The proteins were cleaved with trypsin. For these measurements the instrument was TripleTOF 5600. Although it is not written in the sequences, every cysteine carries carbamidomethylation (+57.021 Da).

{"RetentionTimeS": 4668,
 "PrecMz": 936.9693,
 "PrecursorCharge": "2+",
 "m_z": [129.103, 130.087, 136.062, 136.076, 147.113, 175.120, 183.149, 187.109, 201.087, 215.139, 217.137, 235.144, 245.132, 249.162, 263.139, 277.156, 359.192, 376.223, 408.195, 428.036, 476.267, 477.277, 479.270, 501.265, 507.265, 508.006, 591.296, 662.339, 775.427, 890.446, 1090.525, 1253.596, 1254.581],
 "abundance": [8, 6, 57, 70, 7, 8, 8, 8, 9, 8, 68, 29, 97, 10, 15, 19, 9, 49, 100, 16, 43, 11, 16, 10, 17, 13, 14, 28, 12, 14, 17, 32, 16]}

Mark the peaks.
147.113: y1 +K, 476.267: y4 +SLE, 591.296: y5 +D, 662.339: y6 +A, 775.427: y7 +I, 890.446: y8 +D, 1090.525: y10 +AE, 1253.596: y11 +Y, 245.132: b2 +ML, 408.195: b3 +Y, 507.265: b4 +V, 129.103: y1-H2O, 130.087: y1-NH3, 217.137: a2, 479.270: a4, 201.087: int. AE, 235.144: int. YV-CO, 249.162: int. LY-CO, 263.139: int. YV, 277.156: int. LY, 376.223: int. LYV, 136.076: imm Y

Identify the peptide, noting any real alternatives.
{"MLYVIYAEDIADSLEK": "almost certain"}

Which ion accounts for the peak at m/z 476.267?
The identity of the m/z 476.267 peak is y4: the last 4 residues (SLEK), charge 1+.

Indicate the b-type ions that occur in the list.
b2, b3 and b4.

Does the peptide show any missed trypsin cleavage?
No site was missed.

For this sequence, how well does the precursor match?
m/z (calc) = 936.9686; error = +0.7 ppm.